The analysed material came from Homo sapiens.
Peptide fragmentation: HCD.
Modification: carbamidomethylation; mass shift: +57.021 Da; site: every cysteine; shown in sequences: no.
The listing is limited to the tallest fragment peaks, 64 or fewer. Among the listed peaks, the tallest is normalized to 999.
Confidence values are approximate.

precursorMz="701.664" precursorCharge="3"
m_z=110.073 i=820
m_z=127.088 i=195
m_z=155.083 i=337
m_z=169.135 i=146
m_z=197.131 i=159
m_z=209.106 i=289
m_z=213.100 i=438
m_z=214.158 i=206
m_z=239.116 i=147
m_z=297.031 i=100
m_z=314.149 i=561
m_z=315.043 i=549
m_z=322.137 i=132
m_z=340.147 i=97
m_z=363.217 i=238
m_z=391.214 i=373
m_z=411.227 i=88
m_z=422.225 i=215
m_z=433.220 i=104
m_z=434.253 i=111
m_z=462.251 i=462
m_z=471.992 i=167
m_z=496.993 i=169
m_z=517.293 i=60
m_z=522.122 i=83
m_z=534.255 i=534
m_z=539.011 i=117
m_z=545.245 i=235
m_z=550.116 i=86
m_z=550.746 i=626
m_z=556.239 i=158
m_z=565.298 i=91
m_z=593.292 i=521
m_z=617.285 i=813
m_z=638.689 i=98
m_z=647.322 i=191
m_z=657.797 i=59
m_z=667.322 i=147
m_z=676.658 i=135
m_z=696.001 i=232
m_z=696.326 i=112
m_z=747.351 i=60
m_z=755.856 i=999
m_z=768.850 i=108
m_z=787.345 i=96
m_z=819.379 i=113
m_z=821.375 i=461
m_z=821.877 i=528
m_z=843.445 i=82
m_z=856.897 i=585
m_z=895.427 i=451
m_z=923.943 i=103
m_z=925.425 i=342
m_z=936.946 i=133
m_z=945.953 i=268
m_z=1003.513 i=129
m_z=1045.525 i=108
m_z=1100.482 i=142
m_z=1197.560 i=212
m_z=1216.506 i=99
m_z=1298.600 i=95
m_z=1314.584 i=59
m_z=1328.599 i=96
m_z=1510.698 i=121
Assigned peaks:
213.100 y2 +HG
314.149 y3 +T
1100.482 y10
550.746 y10^2+
1314.584 y12 +VD
657.797 y12^2+
1510.698 y14 +PV
755.856 y14^2+
821.375 y15^2+ +M
856.897 y16^2+ +A
925.425 y17^2+ +H
617.285 y17^3+
155.083 b2 +GP
391.214 b4 +VH
462.251 b5 +A
593.292 b6 +M
1003.513 b10
895.427 b17^2+
945.953 b18^2+ +T
936.946 b18-H2O^2+
127.088 a2
363.217 a4
434.253 a5
565.298 a6
169.135 internal-PV-CO
197.131 internal-PV
209.106 internal-HA
239.116 internal-TH
340.147 internal-HAM
411.227 internal-PVVD
110.073 imm H
821.877 y15^2+ 13C
ID: GPVHAMPVVDSGNRQEDTHG [90%]
Modified residues: none | Formula: C86H135N29O31S | Explained intensity: 68% | Taxon: Homo sapiens | Neutral mass: 2101.970 Da